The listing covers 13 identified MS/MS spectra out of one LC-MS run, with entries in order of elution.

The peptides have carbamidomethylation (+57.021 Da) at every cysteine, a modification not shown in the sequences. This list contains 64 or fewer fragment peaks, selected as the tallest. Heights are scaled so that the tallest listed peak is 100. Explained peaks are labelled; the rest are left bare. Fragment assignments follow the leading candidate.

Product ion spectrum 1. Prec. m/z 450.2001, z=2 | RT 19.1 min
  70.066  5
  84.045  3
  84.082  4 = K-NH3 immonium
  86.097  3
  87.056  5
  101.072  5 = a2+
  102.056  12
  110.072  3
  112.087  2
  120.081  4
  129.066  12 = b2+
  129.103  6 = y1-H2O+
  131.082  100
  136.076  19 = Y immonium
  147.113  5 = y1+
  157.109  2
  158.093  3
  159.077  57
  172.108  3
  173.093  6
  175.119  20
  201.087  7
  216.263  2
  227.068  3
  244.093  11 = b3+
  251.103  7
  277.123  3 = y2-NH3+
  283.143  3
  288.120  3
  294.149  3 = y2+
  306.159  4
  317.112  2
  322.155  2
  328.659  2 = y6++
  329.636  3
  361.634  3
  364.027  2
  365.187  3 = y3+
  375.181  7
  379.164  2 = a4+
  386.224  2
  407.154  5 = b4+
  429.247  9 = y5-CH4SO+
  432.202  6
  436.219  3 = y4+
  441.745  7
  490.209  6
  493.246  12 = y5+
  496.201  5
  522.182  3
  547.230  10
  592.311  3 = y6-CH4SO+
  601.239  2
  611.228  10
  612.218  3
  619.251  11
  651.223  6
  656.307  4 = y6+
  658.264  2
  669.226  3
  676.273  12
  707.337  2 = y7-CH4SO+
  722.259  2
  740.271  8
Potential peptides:
- AGDYGAAM[Oxidation]K (confidence 99%)
Error: +0.2 ppm
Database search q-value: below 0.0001
Species: Ectocarpus siliculosus
Precursor neutral mass: 898.386 Da

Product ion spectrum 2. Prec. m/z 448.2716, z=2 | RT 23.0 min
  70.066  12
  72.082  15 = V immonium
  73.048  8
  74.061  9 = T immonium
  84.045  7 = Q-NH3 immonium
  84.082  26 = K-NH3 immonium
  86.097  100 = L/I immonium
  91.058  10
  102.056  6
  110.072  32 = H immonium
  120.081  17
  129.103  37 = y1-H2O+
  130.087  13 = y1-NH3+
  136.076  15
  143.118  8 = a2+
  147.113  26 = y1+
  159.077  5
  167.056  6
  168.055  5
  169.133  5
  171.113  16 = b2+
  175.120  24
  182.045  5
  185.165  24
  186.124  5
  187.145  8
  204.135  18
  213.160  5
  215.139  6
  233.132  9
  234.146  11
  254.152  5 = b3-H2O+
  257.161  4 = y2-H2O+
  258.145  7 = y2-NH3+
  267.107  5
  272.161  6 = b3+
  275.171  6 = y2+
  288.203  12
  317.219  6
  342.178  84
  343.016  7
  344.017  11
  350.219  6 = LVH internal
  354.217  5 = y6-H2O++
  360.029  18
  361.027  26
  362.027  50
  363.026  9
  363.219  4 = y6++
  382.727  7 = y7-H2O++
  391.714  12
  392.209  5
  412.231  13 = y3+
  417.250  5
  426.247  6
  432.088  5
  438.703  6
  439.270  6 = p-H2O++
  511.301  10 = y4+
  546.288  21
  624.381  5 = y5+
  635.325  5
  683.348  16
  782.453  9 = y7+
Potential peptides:
- LGTLVHQK (confidence 99%)
Error: -0.1 ppm
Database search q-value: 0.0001
Species: Ectocarpus siliculosus
Precursor neutral mass: 894.529 Da

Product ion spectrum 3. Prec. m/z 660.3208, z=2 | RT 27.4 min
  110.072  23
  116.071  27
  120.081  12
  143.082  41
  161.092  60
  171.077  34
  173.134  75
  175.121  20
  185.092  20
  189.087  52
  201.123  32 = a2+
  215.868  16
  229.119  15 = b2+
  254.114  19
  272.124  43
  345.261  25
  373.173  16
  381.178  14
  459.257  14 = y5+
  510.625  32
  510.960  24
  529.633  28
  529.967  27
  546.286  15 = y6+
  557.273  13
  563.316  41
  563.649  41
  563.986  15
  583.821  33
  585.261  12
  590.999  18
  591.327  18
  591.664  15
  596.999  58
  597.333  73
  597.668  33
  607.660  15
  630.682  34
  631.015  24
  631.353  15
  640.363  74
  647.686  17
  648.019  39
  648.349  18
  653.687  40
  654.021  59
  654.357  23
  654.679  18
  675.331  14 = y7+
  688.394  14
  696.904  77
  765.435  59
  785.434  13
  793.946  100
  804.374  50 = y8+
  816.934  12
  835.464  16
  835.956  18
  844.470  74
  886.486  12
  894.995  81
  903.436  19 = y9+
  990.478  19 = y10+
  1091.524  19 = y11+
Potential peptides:
- EVTSVEESPSGAK (confidence 90%)
Error: +1.4 ppm
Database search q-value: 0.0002
Species: Ectocarpus siliculosus
Precursor neutral mass: 1318.627 Da

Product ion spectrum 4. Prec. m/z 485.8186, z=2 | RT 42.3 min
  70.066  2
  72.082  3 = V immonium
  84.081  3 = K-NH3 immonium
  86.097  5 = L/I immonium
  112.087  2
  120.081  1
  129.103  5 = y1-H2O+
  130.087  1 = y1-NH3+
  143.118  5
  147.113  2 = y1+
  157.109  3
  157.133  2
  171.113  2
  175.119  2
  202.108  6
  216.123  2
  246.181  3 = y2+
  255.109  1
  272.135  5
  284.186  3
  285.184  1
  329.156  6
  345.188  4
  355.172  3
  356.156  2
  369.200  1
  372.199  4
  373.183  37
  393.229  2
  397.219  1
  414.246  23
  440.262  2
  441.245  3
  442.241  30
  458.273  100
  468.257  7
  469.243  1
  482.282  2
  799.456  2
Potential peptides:
- KGVLVLDVK (confidence 90%)
Error: +0.4 ppm
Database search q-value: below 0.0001
Species: Ectocarpus siliculosus
Precursor neutral mass: 969.623 Da

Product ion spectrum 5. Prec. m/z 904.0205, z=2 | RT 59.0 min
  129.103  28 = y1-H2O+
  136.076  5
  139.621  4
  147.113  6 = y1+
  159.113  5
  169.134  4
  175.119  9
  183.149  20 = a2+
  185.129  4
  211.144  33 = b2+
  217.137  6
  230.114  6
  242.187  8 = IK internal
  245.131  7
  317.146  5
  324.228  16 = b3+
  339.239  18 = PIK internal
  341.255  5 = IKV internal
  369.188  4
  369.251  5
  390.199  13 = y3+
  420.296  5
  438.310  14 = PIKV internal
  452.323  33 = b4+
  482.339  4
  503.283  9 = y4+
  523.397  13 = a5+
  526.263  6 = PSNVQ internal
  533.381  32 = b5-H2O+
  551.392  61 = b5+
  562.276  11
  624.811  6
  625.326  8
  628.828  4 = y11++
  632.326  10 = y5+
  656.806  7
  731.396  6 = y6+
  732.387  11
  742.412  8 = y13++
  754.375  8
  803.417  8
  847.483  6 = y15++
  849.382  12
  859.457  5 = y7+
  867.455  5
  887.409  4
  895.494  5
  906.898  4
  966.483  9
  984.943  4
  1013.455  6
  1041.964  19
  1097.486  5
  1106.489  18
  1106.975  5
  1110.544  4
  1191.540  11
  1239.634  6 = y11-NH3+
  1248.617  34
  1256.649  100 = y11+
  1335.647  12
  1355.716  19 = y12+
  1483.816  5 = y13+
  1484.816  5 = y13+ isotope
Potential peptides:
- LPIKVPSNVQVEINEK (confidence 99%)
Error: +0.7 ppm
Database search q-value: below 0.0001
Species: Ectocarpus siliculosus
Precursor neutral mass: 1806.026 Da

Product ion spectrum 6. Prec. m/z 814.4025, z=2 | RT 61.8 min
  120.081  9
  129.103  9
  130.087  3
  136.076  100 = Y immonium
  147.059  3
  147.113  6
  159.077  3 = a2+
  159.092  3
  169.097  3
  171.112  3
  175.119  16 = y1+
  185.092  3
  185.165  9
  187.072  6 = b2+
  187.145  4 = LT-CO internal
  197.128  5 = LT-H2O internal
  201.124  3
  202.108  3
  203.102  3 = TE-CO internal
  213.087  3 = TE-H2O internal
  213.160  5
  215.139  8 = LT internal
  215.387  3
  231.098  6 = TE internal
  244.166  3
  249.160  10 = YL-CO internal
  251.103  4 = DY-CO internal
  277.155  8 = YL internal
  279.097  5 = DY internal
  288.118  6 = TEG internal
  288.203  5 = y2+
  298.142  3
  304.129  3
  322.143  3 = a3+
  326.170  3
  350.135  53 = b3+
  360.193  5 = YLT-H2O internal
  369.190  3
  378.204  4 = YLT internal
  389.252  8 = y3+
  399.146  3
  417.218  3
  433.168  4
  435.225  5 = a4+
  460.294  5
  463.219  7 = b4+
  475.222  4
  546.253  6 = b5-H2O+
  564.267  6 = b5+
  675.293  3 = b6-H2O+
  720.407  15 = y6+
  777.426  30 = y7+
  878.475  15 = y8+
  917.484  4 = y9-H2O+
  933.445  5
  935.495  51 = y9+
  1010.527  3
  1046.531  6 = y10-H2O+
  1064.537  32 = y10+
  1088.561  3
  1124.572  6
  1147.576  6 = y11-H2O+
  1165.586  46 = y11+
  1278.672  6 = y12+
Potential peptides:
- ADYLTEGTGPYATLR (confidence 99%)
Error: +0.9 ppm
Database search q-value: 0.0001
Species: Ectocarpus siliculosus
Precursor neutral mass: 1626.790 Da

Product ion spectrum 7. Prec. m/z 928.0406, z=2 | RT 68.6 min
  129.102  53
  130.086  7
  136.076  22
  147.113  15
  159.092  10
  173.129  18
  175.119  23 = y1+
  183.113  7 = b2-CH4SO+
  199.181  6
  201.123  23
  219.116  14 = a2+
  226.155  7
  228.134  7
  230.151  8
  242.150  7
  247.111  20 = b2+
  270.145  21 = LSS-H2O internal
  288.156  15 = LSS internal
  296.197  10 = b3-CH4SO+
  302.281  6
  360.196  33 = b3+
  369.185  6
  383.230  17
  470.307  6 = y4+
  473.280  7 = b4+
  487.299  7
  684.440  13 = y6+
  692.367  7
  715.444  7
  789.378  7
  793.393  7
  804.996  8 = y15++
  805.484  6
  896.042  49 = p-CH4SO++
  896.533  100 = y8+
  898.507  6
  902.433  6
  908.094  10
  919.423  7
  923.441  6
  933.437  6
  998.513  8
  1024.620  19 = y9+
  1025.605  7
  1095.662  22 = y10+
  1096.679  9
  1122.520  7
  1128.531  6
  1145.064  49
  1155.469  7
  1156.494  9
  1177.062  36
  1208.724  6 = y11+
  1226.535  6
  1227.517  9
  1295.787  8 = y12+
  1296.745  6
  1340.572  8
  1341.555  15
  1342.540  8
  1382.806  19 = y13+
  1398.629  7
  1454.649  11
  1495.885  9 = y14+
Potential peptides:
- M[Oxidation]VLLSSLAKPDLTPVVR (confidence 99%)
Error: +1.0 ppm
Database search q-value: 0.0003
Species: Ectocarpus siliculosus
Precursor neutral mass: 1854.067 Da

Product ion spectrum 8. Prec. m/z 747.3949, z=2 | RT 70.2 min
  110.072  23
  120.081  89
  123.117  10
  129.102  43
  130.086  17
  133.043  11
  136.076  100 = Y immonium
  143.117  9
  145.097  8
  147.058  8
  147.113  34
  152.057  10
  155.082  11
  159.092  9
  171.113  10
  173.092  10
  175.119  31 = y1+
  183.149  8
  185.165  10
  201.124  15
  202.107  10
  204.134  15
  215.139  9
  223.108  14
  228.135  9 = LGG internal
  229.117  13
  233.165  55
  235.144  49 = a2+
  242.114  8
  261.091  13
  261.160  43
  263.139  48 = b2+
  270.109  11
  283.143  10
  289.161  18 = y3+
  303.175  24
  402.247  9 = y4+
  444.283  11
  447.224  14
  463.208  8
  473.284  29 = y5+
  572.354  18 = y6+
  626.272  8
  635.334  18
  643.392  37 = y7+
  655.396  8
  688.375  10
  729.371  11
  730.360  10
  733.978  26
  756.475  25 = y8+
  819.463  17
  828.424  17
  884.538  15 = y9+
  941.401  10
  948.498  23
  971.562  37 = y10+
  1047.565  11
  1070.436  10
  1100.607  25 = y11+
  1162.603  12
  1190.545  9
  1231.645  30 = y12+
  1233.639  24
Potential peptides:
- VYMESQLAVALGGR (confidence 99%)
Error: +3.0 ppm
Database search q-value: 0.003
Species: Ectocarpus siliculosus
Precursor neutral mass: 1492.775 Da

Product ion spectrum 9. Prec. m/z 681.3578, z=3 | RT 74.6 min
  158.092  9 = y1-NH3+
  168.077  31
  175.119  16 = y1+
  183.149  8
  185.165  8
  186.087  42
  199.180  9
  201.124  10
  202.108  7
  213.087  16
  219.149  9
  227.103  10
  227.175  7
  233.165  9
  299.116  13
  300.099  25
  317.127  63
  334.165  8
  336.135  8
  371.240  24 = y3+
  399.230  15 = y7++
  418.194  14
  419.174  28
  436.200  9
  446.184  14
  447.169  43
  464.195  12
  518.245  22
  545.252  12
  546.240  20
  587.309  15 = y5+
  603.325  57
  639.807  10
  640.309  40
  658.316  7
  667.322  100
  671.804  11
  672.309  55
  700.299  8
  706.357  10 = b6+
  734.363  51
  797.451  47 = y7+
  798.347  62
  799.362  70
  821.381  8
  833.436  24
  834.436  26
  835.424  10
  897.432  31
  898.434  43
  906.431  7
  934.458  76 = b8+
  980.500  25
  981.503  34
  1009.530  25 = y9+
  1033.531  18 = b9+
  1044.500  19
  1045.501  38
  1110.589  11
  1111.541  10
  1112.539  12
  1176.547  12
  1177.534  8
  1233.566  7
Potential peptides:
- RDFVSTLDVPDPITDPVR (confidence 90%)
Error: +1.7 ppm
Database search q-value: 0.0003
Species: Ectocarpus siliculosus
Precursor neutral mass: 2041.052 Da
Further peaks fit a co-eluting peptide: QGMFVMPFM[Oxidation]TR (2+, m/z 680.81): b2+ 186.09, b3+ 317.13, b4+ 464.20, y5+ 667.32, y7+ 897.43, y8+ 1044.50

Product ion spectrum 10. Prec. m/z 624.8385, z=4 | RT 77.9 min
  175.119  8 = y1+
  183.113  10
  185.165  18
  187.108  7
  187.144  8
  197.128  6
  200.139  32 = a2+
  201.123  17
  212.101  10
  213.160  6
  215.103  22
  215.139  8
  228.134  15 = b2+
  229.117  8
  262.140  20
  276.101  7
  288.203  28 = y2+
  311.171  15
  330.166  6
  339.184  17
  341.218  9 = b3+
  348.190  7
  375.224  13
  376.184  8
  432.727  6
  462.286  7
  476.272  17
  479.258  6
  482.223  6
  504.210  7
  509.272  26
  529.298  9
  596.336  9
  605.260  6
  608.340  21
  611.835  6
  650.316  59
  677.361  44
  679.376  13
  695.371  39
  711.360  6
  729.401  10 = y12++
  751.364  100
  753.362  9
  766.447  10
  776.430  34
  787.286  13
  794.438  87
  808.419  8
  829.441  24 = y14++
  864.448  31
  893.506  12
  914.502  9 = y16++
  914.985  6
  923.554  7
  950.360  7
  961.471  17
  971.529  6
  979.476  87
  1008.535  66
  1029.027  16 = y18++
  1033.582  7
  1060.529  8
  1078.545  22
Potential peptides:
- NLLVDNGLAEAQELKDIEKDIR (confidence 90%)
Error: +0.7 ppm
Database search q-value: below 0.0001
Species: Ectocarpus siliculosus
Precursor neutral mass: 2495.325 Da

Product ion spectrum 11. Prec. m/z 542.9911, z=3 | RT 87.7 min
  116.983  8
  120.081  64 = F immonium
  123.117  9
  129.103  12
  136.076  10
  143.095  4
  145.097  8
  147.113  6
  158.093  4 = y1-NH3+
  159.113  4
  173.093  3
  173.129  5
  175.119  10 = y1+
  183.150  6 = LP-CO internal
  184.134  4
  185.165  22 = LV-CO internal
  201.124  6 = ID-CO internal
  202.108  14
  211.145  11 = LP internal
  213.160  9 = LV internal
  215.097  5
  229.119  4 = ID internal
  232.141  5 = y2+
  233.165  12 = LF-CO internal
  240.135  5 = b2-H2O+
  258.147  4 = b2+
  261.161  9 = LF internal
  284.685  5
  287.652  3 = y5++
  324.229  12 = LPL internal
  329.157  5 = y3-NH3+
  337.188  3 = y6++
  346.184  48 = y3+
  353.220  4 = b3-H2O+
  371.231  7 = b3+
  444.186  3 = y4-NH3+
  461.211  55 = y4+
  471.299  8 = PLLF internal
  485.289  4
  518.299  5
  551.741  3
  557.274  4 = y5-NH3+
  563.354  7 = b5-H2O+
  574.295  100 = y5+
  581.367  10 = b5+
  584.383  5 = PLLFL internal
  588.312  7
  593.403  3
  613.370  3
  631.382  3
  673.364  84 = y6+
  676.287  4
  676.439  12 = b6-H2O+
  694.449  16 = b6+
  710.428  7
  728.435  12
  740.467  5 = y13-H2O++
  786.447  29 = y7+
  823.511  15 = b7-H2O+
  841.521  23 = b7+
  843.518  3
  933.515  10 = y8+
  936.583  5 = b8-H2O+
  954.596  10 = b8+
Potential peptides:
- EKLPLLFLVIDNGR (confidence 99%)
Error: +0.6 ppm
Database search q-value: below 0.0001
Species: Ectocarpus siliculosus
Precursor neutral mass: 1625.951 Da

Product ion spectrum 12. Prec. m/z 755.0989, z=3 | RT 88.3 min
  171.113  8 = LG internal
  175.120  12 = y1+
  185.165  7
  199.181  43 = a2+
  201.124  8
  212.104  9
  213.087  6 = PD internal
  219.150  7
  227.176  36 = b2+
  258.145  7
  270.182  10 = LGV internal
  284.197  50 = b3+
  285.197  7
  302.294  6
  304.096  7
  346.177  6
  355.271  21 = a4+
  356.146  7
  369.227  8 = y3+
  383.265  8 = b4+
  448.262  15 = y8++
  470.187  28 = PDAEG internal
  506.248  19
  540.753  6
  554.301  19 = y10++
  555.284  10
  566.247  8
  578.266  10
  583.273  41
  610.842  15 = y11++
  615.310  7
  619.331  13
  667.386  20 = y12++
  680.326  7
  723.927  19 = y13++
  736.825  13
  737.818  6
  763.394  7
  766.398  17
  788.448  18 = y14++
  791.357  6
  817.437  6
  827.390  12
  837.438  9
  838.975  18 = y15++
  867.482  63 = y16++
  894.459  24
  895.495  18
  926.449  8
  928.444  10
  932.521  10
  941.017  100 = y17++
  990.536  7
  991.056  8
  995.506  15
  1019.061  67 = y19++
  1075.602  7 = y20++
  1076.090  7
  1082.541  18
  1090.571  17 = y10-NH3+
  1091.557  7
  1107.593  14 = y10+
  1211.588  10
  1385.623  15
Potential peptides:
- ILGVFGTELLIPDAEGRLPPR (confidence 99%)
Error: +0.6 ppm
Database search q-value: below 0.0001
Species: Ectocarpus siliculosus
Precursor neutral mass: 2262.275 Da

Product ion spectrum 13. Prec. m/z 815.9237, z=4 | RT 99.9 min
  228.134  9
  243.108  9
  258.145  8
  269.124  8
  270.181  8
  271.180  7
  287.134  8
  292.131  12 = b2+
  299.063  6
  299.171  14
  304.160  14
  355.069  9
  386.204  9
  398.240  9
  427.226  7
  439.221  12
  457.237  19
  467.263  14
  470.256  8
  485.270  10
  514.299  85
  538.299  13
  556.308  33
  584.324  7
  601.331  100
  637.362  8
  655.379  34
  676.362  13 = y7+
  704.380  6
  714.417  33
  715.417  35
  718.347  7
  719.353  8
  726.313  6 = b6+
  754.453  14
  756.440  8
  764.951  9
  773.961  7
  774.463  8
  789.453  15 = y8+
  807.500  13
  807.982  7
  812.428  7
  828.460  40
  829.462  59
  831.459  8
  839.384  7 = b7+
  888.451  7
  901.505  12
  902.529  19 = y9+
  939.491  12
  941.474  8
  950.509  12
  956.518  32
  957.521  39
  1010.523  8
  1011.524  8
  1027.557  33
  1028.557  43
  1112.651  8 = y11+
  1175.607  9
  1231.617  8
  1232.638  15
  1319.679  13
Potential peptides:
- YQEAAYIFDELIDKYQASPLLLNSSAVAK (confidence 90%)
Error: +0.1 ppm
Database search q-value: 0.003
Species: Ectocarpus siliculosus
Precursor neutral mass: 3259.666 Da

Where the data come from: The origin of the sample is Ectocarpus siliculosus. Experimental condition: strain: Ec32; material: histones from isolated nuclei; extract: acid-extracted histones, SDS-PAGE gel band, protease digest. Digestion: trypsin. The measurements used Q Exactive HF-X as the mass spectrometer and HCD for fragmentation.